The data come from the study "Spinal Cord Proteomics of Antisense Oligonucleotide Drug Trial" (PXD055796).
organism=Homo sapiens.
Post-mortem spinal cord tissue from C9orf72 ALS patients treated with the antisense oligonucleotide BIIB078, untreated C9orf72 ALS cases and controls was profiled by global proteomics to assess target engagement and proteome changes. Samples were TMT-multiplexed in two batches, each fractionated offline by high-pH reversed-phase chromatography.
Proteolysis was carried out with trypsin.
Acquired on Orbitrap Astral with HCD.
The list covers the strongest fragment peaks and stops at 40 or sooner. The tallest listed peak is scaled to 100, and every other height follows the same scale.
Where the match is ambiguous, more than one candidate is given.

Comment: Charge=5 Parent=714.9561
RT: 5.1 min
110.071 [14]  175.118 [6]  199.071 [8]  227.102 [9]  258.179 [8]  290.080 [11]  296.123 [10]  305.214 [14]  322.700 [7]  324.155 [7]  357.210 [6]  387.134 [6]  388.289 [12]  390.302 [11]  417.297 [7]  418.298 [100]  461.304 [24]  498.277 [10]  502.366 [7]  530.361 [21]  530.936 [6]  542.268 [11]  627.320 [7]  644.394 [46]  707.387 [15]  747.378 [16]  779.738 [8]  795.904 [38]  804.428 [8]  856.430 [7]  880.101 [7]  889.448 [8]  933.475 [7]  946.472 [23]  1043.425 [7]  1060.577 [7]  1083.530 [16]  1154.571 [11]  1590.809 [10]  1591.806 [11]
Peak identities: 110.07 imm. H | 175.12 y1 | 227.10 internal PE | 290.08 internal EC(cam) | 305.21 tag ion | 324.16 internal PPE | 387.13 internal PEC(cam) | 390.30 a1 | 418.30 b1 | 498.28 y4 | 502.37 internal PK(tmtpro)-CO | 530.36 internal PK(tmtpro) | 530.94 y14+++ | 542.27 y9++ | 627.32 y5 | 644.39 b3 | 707.39 y16+++ | 747.38 y13++ | 779.74 y18+++ | 795.90 y14++ | 804.43 b4 | 856.43 y20+++ | 880.10 y21+++ | 889.45 y7 | 933.48 b5 | 946.47 y8 | 1060.58 y16++ | 1083.53 y9 | 1154.57 y10 | 1590.81 y14 | 1591.81 y14 M+1
Call: (tmtpro)-LPEC(cam)EADDGC(cam)PK(tmtpro)PPEIAHGYVEHSVR
Assignment confidence: 0.99
Chemical formula: C142[13C]14H242N38[15N]4O49S2; Calculated mass: 3569.7528 Da; Error: -2.4 ppm; Share of listed intensity explained: 84%; Bond coverage: 16 of 25; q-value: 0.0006